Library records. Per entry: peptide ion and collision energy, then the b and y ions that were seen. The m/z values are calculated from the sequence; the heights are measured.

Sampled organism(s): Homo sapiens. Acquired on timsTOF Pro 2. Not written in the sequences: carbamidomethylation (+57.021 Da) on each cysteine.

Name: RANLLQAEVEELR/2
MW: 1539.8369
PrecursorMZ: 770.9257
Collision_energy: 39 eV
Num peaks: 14
288.203 100 y2
417.246 41 y3
455.272 28 b4
568.357 15 b5
645.357 49 y5
696.415 60 b6
767.452 43 b7
845.436 11 y7
896.495 52 b8
973.495 82 y8
1124.606 51 b10
1199.663 38 y10
1253.648 13 b11
1366.733 23 b12

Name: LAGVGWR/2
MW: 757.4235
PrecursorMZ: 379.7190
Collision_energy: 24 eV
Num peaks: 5
242.150 31 b3
418.220 65 y3
517.288 17 y4
574.310 67 y5
645.347 100 y6

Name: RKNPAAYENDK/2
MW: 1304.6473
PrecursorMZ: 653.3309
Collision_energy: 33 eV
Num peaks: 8
399.246 75 b3
567.336 91 b5
638.373 44 b6
668.289 44 y5
739.326 18 y6
801.437 100 b7
907.416 51 y8
930.479 38 b8

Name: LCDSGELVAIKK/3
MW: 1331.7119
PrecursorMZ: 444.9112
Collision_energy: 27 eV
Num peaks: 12
275.208 51 y2
336.244 71 y6(2+)
388.292 55 y3
389.149 44 b3
429.276 71 y8(2+)
459.329 34 y4
472.792 100 y9(2+)
558.397 74 y5
671.481 67 y6
800.524 32 y7
857.545 27 y8
1059.604 69 y10

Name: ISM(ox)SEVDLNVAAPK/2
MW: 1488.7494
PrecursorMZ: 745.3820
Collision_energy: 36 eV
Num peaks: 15
244.166 73 y2
315.203 50 y3
348.159 69 b3
386.240 12 y4
435.191 26 b4
485.308 88 y5
564.233 59 b5
599.351 26 y6
712.435 97 y7
827.462 61 y8
926.531 100 y9
1055.573 14 y10
1142.605 41 y11
1175.561 39 b11
1289.641 17 y12

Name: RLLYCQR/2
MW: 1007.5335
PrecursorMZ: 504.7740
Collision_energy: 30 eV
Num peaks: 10
270.192 23 b2
303.178 10 y2
383.277 94 b3
463.208 47 y3
546.340 88 b4
626.271 55 y4
706.370 68 b5
739.356 50 y5
834.429 17 b6
852.440 100 y6

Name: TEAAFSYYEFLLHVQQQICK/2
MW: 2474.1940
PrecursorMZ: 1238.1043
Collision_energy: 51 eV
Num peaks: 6
231.098 52 b2
607.272 93 b6
676.345 89 y5
804.403 100 y6
933.399 41 b8
1413.767 37 y11

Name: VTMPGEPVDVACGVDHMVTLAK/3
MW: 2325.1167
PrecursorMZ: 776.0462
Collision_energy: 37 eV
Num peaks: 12
432.282 85 y4
615.281 39 b6
615.802 76 y11(2+)
651.321 20 y12(2+)
758.368 70 y14(2+)
856.429 72 y16(2+)
949.461 24 y18(2+)
997.987 87 y19(2+)
1063.508 65 y20(2+)
1090.513 100 b21(2+)
1301.634 44 y12
1515.729 80 y14

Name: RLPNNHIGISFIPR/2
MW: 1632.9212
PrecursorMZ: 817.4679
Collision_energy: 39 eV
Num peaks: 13
385.256 50 y3
481.288 43 b4
619.356 45 y5
732.390 84 b6
789.462 55 y7
845.474 41 b7
902.546 41 y8
1039.605 36 y9
1153.648 80 y10
1249.680 57 b11
1362.764 100 b12
1364.743 18 y12
1477.827 66 y13

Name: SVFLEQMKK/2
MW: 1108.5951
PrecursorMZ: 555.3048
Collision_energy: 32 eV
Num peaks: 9
275.208 29 y2
334.176 40 b3
406.248 53 y3
447.260 65 b4
534.307 31 y4
576.303 27 b5
663.349 89 y5
776.433 88 y6
923.502 100 y7